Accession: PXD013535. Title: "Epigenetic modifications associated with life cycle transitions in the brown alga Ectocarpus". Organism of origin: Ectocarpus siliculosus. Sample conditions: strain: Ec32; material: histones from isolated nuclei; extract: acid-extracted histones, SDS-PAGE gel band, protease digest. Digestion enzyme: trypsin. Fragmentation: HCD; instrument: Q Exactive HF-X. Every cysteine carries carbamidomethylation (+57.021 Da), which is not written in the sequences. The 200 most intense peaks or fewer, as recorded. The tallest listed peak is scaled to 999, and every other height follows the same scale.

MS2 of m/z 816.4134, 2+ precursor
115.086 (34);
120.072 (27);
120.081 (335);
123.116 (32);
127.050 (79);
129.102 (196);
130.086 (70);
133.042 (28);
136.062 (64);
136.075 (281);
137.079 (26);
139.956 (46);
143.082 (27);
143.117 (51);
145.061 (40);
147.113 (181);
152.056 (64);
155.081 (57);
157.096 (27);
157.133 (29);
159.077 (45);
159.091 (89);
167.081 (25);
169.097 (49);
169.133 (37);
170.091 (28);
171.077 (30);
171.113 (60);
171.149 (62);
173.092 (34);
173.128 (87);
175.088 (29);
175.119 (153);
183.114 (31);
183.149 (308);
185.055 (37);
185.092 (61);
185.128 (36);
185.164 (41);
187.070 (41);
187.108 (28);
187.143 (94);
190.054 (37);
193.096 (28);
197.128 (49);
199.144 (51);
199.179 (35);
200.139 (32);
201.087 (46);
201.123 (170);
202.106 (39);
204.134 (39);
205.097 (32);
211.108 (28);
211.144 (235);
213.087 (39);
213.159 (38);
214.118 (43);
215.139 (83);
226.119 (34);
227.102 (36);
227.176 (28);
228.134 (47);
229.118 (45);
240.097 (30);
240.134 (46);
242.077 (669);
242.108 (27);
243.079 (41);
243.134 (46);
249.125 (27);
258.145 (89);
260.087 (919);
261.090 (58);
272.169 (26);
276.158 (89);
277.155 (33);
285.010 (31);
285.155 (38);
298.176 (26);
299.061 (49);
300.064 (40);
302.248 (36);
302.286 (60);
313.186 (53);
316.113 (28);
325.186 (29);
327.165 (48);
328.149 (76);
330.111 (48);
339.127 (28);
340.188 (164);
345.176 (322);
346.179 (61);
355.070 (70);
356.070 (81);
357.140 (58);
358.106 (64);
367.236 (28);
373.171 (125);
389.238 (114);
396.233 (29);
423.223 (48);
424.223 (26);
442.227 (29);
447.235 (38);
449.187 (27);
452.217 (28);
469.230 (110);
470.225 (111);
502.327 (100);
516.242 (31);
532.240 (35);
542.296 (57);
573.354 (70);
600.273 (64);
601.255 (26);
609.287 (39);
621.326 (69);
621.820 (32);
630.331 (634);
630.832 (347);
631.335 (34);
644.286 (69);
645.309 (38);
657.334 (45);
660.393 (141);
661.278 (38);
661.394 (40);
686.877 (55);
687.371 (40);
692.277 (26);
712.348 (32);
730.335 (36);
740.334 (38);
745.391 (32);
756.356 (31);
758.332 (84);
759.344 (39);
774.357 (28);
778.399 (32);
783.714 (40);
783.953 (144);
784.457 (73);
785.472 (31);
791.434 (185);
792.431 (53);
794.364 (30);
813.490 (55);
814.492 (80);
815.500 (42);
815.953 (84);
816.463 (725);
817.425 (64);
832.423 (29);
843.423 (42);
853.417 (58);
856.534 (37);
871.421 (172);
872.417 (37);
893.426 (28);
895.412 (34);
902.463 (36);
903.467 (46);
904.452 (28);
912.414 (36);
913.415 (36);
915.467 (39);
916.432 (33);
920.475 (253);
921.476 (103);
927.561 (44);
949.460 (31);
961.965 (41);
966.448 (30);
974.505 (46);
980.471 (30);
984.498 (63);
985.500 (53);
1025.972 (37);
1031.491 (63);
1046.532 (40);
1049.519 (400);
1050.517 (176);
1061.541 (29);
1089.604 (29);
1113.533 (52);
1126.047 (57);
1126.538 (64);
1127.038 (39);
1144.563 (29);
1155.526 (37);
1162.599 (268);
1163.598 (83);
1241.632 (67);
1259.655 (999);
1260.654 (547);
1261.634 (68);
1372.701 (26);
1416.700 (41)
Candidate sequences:
#1 GSDLPLEEMSALLEK (prob. 99%)
Modified residues: none; Elemental formula: C70H118N16O26S; Calculated monoisotopic mass: 1630.8124 Da; Precursor error: -0.1 ppm; Bonds covered: 12 of 14; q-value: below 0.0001; Source protein: fructose-bisphosphate aldolase (FBA1, D7FPZ7); Position in protein: 376-390; Species: Ectocarpus siliculosus; Residues the ladder does not order: G1-S2, S10-A11
Fragment matches:
- y(11), 1259.655
- b(3), 260.087
- b(3)-18, 242.077
- y(11)^2, 630.331
- y(11) iso1, 1260.654
- y(9), 1049.519
- y(11)^2 iso1, 630.832
- a(4), 345.176
- int. LP-28, 183.149
- y(10), 1162.599
- y(8), 920.475
- int. LP, 211.144
- y(1)-18, 129.102
- y(7), 791.434
- y(1), 147.113
- y(9) iso1, 1050.517
- int. DL-28, 201.123
- int. PLE, 340.188
- y(6), 660.393
- b(4), 373.171
- y(3), 389.238
- b(5), 470.225
- int. PLEE, 469.230
- y(8) iso1, 921.476
- y(4), 502.327
- y(2)-18, 258.145
- y(2), 276.158
- y(10) iso1, 1163.598
- int. LE-28, 215.139
- b(2)-18, 127.050
- y(1)-17, 130.086
- y(11)-18^2, 621.326
- int. PLEEM, 600.273
- a(4) iso1, 346.179
- int. EM, 261.090
- y(12)^2, 686.877
- y(7) iso1, 792.431
- int. LE, 243.134
- int. SA, 159.077
- int. DL, 229.118
- int. EM-18, 243.079
- b(2), 145.061
- y(6) iso1, 661.394
- int. AL, 185.128
- y(8)-18, 902.463
- int. LL-28, 199.179
- y(11)^2 iso2, 631.335
- b(7), 712.348
- int. AL-28, 157.133
- a(5), 442.227
- b(5)-18, 452.217
- int. LL, 227.176